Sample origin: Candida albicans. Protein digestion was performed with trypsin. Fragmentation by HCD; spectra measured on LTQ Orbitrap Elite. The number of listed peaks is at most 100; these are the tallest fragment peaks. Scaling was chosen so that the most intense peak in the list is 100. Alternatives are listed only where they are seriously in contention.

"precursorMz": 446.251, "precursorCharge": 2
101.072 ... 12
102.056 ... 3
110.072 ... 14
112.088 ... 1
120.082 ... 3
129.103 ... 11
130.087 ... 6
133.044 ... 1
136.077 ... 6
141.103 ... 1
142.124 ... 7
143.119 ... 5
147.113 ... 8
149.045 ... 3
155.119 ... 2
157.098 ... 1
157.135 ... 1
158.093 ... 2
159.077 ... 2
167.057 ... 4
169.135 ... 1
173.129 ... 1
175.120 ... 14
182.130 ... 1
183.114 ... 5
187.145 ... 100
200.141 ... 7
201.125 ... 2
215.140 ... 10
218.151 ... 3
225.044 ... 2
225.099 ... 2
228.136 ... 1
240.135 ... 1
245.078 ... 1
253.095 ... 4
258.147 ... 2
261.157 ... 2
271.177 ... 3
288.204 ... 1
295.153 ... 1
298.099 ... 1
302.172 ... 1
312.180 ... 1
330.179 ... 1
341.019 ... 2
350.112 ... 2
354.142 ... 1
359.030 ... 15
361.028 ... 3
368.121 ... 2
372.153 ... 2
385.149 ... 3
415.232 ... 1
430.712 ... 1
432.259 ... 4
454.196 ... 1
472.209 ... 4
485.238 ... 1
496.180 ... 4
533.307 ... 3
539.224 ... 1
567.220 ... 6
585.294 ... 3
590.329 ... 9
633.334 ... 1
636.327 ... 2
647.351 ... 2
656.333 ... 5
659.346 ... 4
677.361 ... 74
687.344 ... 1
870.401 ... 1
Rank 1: TISGTGSLR
Chance of being right: 99%
Runners-up: nothing close
Modifications: none | Formula: C36H66N12O14 | Calculated monoisotopic mass: 890.4821 Da | Matched intensity: 57% | Bond coverage: 6 of 8 | Taxon: Candida albicans | Stretches of unproven order: T1-I2, G6-S7
Peak assignments:
| m/z | ion |
|---|---|
| 112.088 | Imm-R-NH3 |
| 158.093 | y1-NH3 |
| 159.077 | internal GT |
| 173.129 | internal IS-CO |
| 175.120 | y1 |
| 183.114 | internal IS-H2O |
| 187.145 | a2 |
| 201.125 | internal IS |
| 215.140 | b2 |
| 240.135 | internal ISG-H2O |
| 258.147 | internal ISG |
| 271.177 | y2-NH3 |
| 288.204 | y2 |
| 302.172 | b3 |
| 330.179 | y7-H2O++ |
| 415.232 | y4-NH3 |
| 432.259 | y4 |
| 533.307 | y5 |
| 590.329 | y6 |
| 659.346 | y7-H2O |
| 677.361 | y7 |